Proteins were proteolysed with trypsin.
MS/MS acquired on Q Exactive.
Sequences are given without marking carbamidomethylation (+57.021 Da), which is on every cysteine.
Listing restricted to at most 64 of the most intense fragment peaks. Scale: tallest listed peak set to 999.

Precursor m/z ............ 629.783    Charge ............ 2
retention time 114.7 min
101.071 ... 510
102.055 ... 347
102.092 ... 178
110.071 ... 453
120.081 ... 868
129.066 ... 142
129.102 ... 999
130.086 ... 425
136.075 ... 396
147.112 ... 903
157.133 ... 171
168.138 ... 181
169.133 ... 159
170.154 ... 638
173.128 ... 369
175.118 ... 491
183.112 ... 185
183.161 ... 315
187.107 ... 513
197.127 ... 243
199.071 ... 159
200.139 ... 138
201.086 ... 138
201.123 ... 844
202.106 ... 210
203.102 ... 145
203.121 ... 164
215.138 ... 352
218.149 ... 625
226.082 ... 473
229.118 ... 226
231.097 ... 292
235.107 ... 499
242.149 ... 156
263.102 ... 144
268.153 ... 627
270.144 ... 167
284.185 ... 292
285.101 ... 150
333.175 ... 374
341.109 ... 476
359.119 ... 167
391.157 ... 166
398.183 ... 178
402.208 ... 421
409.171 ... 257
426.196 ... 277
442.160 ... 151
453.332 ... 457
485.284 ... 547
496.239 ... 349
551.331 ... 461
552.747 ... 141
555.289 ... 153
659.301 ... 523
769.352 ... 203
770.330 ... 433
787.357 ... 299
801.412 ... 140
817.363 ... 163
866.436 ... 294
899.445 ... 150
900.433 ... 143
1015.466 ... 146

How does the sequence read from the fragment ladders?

Converting the precursor at m/z 629.783 (2+) to neutral mass gives 1257.551 Da.

y-ion ladder, read starting at the C-terminus, from H2O plus a proton (19.018):
y1 147.112: +128.094 = K
y2 218.149: +71.037 = A
y3 333.175: +115.026 = D
y4 496.239: +163.064 = Y
y5 659.301: +163.062 = Y
y6 787.357: +128.056 = Q
y8 1015.466: +228.109 = a gap that fits D + L/I, or E + V, or M + P (order open)
Subtracting the last y ion from MH+: 243.09 = a gap that fits D + Q, or E + N, or G + W (order open)

These singly charged ions give only part of the sequence: [gap 243.09][gap 228.109]QYYDAK.

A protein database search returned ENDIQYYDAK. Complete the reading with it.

The gap of 243.09 is EN, calculated 243.086.
The gap of 228.109 is DI, calculated 228.111.
Peptide mass: 1257.551 Da (calculated).

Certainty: 99%
Marked peaks:
101.071,immonium Q
102.055,a1
129.102,y1-H2O
130.086,y1-NH3
136.075,immonium Y
147.112,y1
200.139,y2-H2O
201.123,y2-NH3
218.149,y2
226.082,b2-H2O
333.175,y3
341.109,b3-H2O
359.119,b3
442.160,int. YYD
496.239,y4
659.301,y5
769.352,y6-H2O
770.330,y6-NH3
787.357,y6
1015.466,y8